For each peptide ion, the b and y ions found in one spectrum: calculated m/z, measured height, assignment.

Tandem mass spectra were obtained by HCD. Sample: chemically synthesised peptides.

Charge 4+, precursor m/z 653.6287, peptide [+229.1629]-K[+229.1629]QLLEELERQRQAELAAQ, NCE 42
147.076 [100] (y_1),
218.114 [31] (y_2),
294.218 [17] (b_1²⁺),
358.247 [31] (b_2²⁺),
414.789 [37] (b_3²⁺),
471.331 [34] (b_4²⁺),
533.327 [6] (b_9³⁺),
535.852 [45] (b_5²⁺),
576.014 [5] (b_10³⁺),
585.821 [11] (y_10²⁺),
587.428 [13] (b_1),
600.374 [52] (b_6²⁺),
628.047 [13] (b_11³⁺),
656.916 [10] (b_7²⁺),
694.413 [8] (b_13³⁺),
706.884 [14] (y_12²⁺),
721.437 [17] (b_8²⁺),
737.427 [49] (b_14³⁺),
771.405 [10] (y_13²⁺),
775.121 [14] (b_15³⁺),
798.800 [11] (b_16³⁺),
799.488 [13] (b_9²⁺),
949.010 [8] (y_16²⁺)

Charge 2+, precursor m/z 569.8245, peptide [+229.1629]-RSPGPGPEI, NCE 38
132.102 [4] (y_1),
261.145 [2] (y_2),
314.192 [14] (b_4²⁺),
358.197 [32] (y_3),
362.719 [13] (b_5²⁺),
386.271 [15] (b_1),
391.230 [27] (b_6²⁺),
415.219 [5] (y_4),
439.756 [22] (b_7²⁺),
473.303 [8] (b_2),
504.277 [100] (b_8²⁺),
512.271 [28] (y_5),
569.293 [7] (y_6),
627.378 [19] (b_4),
666.346 [17] (y_7),
724.430 [2] (b_5),
753.378 [2] (y_8),
781.452 [16] (b_6),
1007.547 [4] (b_8)

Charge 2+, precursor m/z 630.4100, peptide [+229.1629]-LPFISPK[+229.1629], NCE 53
343.254 [91] (b_1),
376.276 [83] (y_1),
440.307 [12] (b_2),
473.328 [100] (y_2),
560.361 [25] (y_3),
587.375 [13] (b_3),
673.445 [5] (y_4),
700.460 [2] (b_4),
820.513 [2] (y_5),
917.566 [2] (y_6)